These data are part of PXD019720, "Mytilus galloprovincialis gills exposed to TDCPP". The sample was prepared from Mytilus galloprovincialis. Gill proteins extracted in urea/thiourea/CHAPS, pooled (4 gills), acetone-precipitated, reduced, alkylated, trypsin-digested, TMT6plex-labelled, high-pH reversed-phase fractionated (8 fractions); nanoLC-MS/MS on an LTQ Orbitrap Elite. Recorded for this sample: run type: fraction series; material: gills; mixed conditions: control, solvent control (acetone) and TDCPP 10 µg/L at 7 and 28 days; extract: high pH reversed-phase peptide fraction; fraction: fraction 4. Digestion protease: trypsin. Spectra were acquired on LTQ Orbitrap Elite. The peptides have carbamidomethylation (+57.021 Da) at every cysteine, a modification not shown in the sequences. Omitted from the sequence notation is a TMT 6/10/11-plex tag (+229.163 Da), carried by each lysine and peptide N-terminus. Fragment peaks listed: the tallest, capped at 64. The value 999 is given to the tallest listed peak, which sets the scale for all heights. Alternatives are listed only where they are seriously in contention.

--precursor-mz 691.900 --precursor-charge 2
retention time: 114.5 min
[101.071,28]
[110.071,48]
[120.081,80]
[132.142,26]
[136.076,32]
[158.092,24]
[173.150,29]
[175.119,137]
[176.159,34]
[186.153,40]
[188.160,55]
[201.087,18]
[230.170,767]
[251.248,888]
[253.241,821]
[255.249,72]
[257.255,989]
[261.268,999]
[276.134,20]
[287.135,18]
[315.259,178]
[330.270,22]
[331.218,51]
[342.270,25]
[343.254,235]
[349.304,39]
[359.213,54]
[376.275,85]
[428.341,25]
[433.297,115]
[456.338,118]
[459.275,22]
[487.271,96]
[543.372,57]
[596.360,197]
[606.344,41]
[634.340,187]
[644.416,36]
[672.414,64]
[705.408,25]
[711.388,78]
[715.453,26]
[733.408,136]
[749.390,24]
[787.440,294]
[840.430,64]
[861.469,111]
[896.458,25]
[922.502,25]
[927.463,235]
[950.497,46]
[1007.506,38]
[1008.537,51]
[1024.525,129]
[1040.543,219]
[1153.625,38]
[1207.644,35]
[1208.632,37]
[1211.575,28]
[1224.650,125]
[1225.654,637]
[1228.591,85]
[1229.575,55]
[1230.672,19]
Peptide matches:
  LLSEDYGK - secure
PTMs: only the fixed ones
Formula: C57[13C]8H105N11[15N]2O19
Monoisotopic mass: 1381.7859 Da
Bonds covered: 7 of 7
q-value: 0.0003
Precursor neutral mass: 1381.785 Da
Peak labels:
- Imm-Y, 136.08
- intact tag, 230.17
- a1, 315.26
- b1, 343.25
- y1, 376.28
- a2, 428.34
- y2, 433.30
- b2, 456.34
- b3, 543.37
- y3, 596.36
- a4, 644.42
- b4, 672.41
- y4, 711.39
- b5, 787.44
- y5, 840.43
- a6, 922.50
- y6, 927.46
- b6, 950.50
- y7, 1040.54
Probably co-isolated: EQFVQFAER, 2+, precursor 691.87. Ions: y1 175.12, b2 487.27, b3 634.34, b4 733.41, y6 749.39, b5 861.47, y7 896.46, b6 1008.54, y8 1024.53